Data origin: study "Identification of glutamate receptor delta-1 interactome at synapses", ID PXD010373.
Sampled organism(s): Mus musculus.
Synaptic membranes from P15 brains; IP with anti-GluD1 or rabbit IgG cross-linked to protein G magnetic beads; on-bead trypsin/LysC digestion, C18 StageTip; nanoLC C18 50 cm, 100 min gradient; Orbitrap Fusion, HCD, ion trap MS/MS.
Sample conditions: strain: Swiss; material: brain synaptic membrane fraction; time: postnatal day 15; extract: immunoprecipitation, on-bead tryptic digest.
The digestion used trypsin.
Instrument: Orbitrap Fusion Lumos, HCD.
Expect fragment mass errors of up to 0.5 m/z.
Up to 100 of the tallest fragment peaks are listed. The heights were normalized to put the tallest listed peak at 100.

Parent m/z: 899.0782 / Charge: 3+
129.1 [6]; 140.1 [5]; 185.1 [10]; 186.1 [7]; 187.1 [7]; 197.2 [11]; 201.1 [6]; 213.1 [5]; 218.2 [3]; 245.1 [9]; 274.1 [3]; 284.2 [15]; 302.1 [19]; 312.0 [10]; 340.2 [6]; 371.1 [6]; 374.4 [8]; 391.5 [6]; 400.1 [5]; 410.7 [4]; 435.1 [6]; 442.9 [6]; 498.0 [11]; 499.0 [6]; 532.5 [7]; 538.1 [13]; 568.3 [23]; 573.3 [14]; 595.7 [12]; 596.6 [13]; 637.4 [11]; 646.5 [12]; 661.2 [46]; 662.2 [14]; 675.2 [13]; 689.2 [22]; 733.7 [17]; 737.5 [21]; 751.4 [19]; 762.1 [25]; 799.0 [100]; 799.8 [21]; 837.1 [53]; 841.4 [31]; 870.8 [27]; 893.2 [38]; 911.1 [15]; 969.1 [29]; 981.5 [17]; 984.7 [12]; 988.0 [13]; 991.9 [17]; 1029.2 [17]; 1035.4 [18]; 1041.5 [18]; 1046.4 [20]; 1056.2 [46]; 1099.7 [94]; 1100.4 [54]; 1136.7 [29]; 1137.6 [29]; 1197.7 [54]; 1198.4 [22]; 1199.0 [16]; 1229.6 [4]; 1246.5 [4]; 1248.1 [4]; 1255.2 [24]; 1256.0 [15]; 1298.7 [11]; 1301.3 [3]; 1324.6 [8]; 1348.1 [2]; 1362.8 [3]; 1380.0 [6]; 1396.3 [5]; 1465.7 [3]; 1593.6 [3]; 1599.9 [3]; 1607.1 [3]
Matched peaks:
mz,ion
218.2,y2+
374.4,y3+
675.2,y6+
969.1,y17++
646.5,y17+++
1056.2,y19++
1099.7,y20++
733.7,y20+++
1197.7,y22++
799.0,y22+++
1255.2,y23++
837.1,y23+++
1298.7,y24++
187.1,b2+
302.1,b3+
498.0,b5+
911.1,b17++
1046.4,b20++
129.1,y1-H2O+
201.1,y2-NH3+
274.1,a3+
893.2,precursor-H2O+++
Likeliest peptide: VSDPVSSSESSDQEKEEEAATERAK (fairly high)
Elemental formula: C107H175N31O50
Error: +0.9 ppm
Cleavages seen: 11 of 24
Source protein: Treacle protein (Tcof1, O08784)
Position in protein: 78-102
Organism: Mus musculus
Measured neutral mass: 2694.213 Da
Residues whose order the peaks leave open: P4-V5, E9-E17, E18-A19, T21-E22, A24-K25